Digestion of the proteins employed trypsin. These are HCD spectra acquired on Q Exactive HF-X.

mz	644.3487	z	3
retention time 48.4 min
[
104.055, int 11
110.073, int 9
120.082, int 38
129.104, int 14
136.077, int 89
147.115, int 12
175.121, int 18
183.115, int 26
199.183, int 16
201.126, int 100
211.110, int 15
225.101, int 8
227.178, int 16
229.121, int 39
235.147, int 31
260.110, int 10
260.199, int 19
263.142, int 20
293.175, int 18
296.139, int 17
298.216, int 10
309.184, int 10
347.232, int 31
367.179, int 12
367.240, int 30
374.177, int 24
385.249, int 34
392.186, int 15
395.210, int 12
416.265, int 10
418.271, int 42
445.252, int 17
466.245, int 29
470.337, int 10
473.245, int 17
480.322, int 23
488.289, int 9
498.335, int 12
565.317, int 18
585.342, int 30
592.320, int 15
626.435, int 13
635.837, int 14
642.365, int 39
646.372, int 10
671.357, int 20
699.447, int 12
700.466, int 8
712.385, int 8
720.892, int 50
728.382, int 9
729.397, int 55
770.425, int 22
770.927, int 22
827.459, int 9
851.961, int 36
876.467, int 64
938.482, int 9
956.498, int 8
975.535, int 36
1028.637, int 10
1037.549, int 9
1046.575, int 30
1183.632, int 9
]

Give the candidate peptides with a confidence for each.
EVYVVASHAVFSGPAIER, probability 99%

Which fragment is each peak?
{"immonium H": 110.073, "immonium F": 120.082, "immonium Y": 136.077, "y1": 175.121, "a2": 201.126, "b2-H2O": 211.110, "internal SH": 225.101, "b2": 229.121, "internal VY-CO": 235.147, "internal VY": 263.142, "y5++": 293.175, "internal ASH": 296.139, "internal ASHA": 367.179, "b3-H2O": 374.177, "b3": 392.186, "internal VASH": 395.210, "b4-H2O": 473.245, "y4": 488.289, "y5": 585.342, "y11++": 592.320, "y12++": 635.837, "y6": 642.365, "y13++": 671.357, "y14++": 720.892, "y7": 729.397, "y15++": 770.425, "y15++ 13C": 770.927, "y16++": 851.961, "y8": 876.467, "b9-H2O": 938.482, "b9": 956.498, "y9": 975.535, "b10-H2O": 1037.549, "y10": 1046.575, "y11": 1183.632}

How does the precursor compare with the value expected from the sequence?
From the calculated m/z, 644.3389, an error of +15.2 ppm follows.

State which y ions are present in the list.
y1, y4, y5, y6, y7, y8, y9, y10, y11, y12, y13, y14, y15 and y16.